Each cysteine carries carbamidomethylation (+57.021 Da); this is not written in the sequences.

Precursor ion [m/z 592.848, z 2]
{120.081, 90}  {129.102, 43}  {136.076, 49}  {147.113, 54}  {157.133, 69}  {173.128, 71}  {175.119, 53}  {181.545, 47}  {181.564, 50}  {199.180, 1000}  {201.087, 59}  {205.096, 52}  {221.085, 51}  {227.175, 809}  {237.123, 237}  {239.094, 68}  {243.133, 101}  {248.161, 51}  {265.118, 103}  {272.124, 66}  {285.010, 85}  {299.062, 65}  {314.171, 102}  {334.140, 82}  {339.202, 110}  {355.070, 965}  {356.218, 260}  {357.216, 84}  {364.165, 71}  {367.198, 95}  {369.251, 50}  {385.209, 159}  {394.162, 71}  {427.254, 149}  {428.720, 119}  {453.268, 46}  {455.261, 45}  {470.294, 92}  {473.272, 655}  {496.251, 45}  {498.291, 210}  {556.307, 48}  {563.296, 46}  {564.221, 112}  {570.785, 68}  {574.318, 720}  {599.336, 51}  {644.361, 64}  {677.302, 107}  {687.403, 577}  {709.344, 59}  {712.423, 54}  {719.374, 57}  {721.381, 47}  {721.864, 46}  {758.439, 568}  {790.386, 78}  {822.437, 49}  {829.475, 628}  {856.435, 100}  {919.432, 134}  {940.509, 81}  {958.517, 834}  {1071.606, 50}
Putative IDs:
  LLEAAITPQTK [very high, 99%]
Mods: none
Molecular formula: C53H93N13O17
Intensity explained: 67%
Backbone bonds with an ion: 9 of 10
Residues whose order the peaks leave open: P8-Q9
Labelled peaks: 147.113 y1 | 248.161 y2 | 473.272 y4 | 574.318 y5 | 687.403 y6 | 758.439 y7 | 829.475 y8 | 958.517 y9 | 1071.606 y10 | 227.175 b2 | 356.218 b3 | 427.254 b4 | 498.291 b5 | 712.423 b7 | 129.102 y1-H2O | 455.261 y4-H2O | 556.307 y5-H2O | 940.509 y9-H2O | 199.180 a2 | 470.294 a5 | 201.087 int EA | 243.133 int LE | 272.124 int EAA | 314.171 int LEA | 357.216 int AAIT | 385.209 int LEAA

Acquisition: Sample from Mus musculus. Sample conditions: strain: immortalized bone-marrow-derived macrophages (iBMDM); material: cells; genotype: wild type; treatment: Pam3CSK4 priming then transfected Kdo2-lipid A (double stimulation); time: 6 h priming then 24 h transfection. Digestion protease: trypsin. Instrument used: LTQ Orbitrap Elite. Fragmentation used: HCD.